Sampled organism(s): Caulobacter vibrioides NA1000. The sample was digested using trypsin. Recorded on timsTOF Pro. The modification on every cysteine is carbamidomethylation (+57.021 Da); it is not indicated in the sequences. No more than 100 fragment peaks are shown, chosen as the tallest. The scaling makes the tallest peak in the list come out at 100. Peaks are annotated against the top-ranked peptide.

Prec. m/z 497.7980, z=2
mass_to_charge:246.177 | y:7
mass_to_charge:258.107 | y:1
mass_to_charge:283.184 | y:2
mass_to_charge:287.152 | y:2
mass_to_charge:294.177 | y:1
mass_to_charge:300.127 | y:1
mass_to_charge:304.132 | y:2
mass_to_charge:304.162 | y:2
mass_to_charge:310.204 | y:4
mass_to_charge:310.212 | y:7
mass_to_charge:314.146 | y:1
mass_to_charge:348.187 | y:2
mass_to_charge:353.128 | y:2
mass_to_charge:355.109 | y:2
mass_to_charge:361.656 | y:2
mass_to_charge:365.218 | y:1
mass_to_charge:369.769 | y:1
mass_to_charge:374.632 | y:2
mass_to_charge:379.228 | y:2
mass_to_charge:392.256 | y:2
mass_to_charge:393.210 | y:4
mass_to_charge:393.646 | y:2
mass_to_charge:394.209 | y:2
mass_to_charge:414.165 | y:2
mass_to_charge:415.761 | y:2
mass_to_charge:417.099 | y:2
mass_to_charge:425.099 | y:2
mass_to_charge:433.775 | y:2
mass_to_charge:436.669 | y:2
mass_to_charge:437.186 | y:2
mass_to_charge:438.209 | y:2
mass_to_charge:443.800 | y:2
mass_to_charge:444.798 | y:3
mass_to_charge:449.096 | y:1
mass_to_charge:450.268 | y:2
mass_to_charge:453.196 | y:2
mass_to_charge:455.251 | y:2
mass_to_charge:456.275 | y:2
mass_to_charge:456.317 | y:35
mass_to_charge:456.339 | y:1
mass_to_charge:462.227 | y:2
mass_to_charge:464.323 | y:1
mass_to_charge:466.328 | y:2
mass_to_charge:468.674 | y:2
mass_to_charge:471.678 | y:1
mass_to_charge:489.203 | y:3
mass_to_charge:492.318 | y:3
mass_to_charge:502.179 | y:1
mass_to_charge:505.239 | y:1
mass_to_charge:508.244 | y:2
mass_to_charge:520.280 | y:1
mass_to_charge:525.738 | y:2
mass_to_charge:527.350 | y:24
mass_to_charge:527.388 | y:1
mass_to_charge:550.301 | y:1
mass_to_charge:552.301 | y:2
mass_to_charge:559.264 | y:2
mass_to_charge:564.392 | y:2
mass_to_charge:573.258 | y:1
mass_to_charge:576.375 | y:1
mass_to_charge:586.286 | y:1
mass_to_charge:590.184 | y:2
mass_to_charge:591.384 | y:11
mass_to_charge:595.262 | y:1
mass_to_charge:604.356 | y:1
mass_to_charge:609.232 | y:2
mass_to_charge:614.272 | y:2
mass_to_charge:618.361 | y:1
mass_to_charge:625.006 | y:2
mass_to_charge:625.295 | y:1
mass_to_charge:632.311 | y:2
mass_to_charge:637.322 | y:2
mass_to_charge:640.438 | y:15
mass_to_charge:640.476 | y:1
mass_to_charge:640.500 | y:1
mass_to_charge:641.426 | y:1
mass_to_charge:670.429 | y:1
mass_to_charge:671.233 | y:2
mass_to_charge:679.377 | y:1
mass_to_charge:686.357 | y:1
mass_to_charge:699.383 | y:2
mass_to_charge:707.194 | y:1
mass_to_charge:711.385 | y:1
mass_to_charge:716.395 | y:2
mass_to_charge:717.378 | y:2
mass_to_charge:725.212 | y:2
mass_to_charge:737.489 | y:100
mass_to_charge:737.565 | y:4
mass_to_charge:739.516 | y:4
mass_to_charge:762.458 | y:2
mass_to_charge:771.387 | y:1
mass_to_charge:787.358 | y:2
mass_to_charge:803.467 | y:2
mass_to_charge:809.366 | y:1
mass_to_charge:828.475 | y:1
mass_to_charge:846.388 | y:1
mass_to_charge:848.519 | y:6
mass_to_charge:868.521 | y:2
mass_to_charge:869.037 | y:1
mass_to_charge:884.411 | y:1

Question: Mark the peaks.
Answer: y2 246.177; b3 258.107; internal PLV 310.212; y8^2 433.775; y4 456.317; internal PLAPL 492.318; y5 527.350; internal PLAPLV 591.384; y6 640.438; y7 737.489; y8-18 848.519

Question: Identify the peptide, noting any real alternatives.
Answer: GAEPLAPLVK (prob. 0.99)